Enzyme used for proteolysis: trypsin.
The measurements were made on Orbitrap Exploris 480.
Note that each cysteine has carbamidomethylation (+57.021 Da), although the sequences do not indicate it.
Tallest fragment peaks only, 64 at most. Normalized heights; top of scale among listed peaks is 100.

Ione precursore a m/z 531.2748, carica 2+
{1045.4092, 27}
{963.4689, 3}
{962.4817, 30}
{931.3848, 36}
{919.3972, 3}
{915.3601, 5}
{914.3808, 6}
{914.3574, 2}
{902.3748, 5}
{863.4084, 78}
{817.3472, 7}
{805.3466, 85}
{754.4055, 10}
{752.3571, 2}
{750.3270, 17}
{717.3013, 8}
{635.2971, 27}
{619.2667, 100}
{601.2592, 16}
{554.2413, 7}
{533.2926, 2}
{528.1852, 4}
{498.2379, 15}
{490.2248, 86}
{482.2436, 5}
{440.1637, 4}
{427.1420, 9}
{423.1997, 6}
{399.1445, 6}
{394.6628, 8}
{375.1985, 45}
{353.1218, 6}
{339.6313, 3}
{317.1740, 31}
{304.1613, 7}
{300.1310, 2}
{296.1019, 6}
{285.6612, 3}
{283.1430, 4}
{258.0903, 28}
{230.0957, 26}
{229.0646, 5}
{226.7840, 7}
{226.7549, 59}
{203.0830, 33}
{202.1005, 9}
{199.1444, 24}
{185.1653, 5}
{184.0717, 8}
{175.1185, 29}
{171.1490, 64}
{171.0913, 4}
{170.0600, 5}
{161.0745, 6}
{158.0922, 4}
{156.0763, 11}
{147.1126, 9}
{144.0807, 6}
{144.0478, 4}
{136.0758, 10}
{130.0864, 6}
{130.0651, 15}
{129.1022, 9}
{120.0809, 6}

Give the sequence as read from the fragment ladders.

Precursor at m/z 531.2748 and 2+, hence neutral mass 1060.535 Da.

We read the y series from the C-terminus, starting from water plus a proton (19.018):
y1 147.1126: +128.0948 = K
y? 498.2379: +351.1253 = a stretch that the mass alone does not identify
y? 635.2971: +137.0592 = H
y? 750.3270: +115.0299 = D
y? 863.4084: +113.0814 = L/I
y? 962.4817: +99.0733 = V
MH+ exceeds the last y ion by 99.06, corresponding to V

That gives VVLDH<gap 351.1253>K; these steps do not settle the rest. Read L as L or I.

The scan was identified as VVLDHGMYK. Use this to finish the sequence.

The gap of 351.1253 is GMY, calculated 351.125.
The whole peptide comes to 1060.538 Da, against 1060.535 measured.

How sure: very high
Fragment ions:
129.1022 y(1)-18
130.0864 y(1)-17
136.0758 imm. Y
147.1126 y(1)
171.1490 a(2)
199.1444 b(2)
423.1997 y(7)-18^2
498.2379 y(4)
635.2971 y(5)
750.3270 y(6)
863.4084 y(7)
962.4817 y(8)